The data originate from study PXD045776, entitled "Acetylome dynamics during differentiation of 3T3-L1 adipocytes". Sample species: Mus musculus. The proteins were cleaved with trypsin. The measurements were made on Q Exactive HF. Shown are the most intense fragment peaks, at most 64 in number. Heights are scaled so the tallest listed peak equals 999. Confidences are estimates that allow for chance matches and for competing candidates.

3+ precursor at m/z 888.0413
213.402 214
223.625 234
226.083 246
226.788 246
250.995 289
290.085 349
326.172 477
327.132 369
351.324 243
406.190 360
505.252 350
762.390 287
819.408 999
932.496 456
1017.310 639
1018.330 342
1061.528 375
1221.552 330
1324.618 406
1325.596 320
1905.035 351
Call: HTGC[Carbamidomethyl]C[Carbamidomethyl]GDNDPIDVC[Carbamidomethyl]EIGSK[Acetyl]VC[Carbamidomethyl]AR (confidence 0.90)
Modifications: carbamidomethylation on C4, carbamidomethylation on C5, carbamidomethylation on C14, acetylation on K19 and carbamidomethylation on C21; Matched intensity: 54%; Backbone bonds with an ion: 8 of 22; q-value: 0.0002
Assigned peaks: 326.17 internal-DPI; 406.19 y_3; 505.25 y_4; 762.39 y_6; 819.41 y_7; 932.50 y_8; 1017.31 b_9; 1061.53 y_9; 1221.55 y_10